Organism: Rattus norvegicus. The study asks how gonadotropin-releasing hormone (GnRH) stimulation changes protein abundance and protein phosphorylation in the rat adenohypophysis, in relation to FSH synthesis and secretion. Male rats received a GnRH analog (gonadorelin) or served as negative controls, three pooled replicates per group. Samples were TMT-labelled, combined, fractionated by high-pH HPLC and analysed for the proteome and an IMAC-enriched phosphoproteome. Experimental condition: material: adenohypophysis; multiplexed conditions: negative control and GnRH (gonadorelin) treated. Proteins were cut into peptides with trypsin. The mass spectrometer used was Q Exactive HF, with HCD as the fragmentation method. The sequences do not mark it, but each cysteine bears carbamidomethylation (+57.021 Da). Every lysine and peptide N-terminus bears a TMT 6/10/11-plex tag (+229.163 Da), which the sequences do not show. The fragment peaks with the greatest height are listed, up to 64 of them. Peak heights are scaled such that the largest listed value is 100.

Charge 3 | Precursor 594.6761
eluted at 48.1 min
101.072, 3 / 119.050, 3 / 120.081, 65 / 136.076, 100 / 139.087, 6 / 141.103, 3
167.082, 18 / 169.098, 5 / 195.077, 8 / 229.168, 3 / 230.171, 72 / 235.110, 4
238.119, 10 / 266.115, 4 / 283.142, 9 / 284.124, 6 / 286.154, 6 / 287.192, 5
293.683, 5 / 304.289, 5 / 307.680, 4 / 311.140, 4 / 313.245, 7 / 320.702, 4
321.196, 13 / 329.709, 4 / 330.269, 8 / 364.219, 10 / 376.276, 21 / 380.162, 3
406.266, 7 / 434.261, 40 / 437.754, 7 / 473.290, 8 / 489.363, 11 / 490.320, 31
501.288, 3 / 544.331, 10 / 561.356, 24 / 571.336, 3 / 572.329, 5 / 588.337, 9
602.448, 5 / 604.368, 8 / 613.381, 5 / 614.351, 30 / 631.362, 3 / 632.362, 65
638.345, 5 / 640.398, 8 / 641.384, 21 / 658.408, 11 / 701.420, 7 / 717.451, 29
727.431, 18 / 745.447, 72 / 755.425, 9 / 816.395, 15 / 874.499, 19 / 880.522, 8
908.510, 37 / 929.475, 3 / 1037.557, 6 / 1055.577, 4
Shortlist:
#1 GFPTIYFS(-h2o)PANK (90%)
Modifications: dehydration on S8; Formula: C81[13C]8H130N16[15N]2O20; Error: +8.2 ppm; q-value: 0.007; Protein: Protein disulfide-isomerase A3 (Pdia3, P11598); Position in protein: 449-460; Organism: Rattus norvegicus
Matched peaks: y1 (376.276), y2 (490.320), y3 (561.356), y4 (658.408), y4++ (329.709), y5 (727.431), y5++ (364.219), y6 (874.499), y6++ (437.754), y7 (1037.557), b1 (287.192), b2 (434.261), b4 (632.362), b5 (745.447), b6 (908.510), b7 (1055.577), y2-NH3 (473.290), y3-NH3 (544.331), y4-H2O (640.398), y4-NH3 (641.384), y4-NH3++ (321.196), b4-H2O (614.351), a2 (406.266), a4 (604.368), a5 (717.451), int(S(-h2o)P-CO) (139.087), int(PA-CO) (141.103), int(S(-h2o)P) (167.082), int(PA) (169.098), int(S(-h2o)PA) (238.119), int(PAN) (283.142), int(YF) (311.140), int(YFS(-h2o)) (380.162), Imm-F (120.081), Imm-Y (136.076), tag ion (230.171)